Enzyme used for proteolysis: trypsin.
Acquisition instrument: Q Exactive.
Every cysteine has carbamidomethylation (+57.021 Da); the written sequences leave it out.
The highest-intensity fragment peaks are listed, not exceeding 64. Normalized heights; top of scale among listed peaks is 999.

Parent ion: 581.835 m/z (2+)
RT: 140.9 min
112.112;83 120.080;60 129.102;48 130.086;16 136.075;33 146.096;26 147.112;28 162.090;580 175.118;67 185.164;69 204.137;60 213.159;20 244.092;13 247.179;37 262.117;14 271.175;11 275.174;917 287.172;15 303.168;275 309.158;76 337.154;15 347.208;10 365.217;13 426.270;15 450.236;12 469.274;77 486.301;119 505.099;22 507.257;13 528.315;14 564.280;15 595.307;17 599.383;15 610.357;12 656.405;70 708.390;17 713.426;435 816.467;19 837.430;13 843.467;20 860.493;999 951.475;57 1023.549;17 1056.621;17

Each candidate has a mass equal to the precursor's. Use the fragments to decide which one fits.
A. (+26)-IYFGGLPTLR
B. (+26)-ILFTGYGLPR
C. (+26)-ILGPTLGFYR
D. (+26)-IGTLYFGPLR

Answer: A
Totals of matched b and y ions: 11 for A, 3 for B, 2 for C and 2 for D.

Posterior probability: 85%
Fragment annotation: 175.118 (y1 +R), 486.301 (y4 +PTL), 599.383 (y5 +L), 656.405 (y6 +G), 713.426 (y7 +G), 860.493 (y8 +F), 1023.549 (y9 +Y), 303.168 (b2 +(+26)-IY), 450.236 (b3 +F), 507.257 (b4 +G), 564.280 (b5 +G), 271.175 (y2-NH3), 469.274 (y4-NH3), 843.467 (y8-NH3), 112.112 (a1), 275.174 (a2), 262.117 (int FGG), 120.080 (immonium F), 136.075 (immonium Y)